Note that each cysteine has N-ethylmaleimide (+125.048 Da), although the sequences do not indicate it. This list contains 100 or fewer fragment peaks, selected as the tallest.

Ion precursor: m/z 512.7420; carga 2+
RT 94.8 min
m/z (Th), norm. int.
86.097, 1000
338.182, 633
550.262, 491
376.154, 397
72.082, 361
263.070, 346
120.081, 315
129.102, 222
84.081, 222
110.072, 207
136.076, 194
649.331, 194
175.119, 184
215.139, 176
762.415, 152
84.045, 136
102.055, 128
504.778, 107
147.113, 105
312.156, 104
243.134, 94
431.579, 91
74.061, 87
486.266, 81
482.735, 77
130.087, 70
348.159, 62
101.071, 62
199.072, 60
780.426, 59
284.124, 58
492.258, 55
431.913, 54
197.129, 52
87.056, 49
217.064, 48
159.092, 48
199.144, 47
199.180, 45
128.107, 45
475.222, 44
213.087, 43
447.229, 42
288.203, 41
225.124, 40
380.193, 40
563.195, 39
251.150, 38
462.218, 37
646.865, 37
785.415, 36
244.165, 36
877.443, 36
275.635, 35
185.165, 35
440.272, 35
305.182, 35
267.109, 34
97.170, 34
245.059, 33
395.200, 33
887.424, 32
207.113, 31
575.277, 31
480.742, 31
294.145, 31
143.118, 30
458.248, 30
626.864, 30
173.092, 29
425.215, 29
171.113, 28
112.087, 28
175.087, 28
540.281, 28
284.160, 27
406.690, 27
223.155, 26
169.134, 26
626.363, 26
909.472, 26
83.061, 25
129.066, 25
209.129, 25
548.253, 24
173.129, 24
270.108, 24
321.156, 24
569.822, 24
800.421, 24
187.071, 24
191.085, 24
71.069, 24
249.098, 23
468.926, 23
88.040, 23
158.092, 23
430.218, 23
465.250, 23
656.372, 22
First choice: M[Oxidation]DLVPDYR, probability 99%
Error: -0.1 ppm
Share of listed intensity explained: 53%
Backbone bonds with an ion: 6 of 7
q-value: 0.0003
From protein: RanBP21 (Ranbp21, Q9BP41)
Location: 899-906
Taxon: Drosophila melanogaster
Neutral mass: 1023.469 Da
Residues whose order the peaks leave open: P5-D6
Annotated peaks: 175.119 y1+, 338.182 y2+, 550.262 y4+, 275.635 y4++, 649.331 y5+, 762.415 y6+, 877.443 y7+, 263.070 b2+, 376.154 b3+, 475.222 b4+, 158.092 y1-NH3+, 321.156 y2-NH3+, 430.218 y7-H2O++, 199.072 b2-CH4SO+, 245.059 b2-H2O+, 312.156 b3-CH4SO+, 348.159 a3+, 447.229 a4+, 480.742 precursor-CH4SO++, 169.134 int VP-CO, 197.129 int VP, 213.087 int PD, 72.082 imm V, 86.097 imm L/I, 88.040 imm D, 112.087 imm R-NH3, 136.076 imm Y

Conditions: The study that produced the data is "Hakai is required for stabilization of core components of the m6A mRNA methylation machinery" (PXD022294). organism=Drosophila melanogaster. The sample: strain: S2R+; material: cells; genotype: control knockdown (lacZ dsRNA). Peptides were generated by digestion with trypsin. MS instrument: Q Exactive Plus | fragmentation: HCD.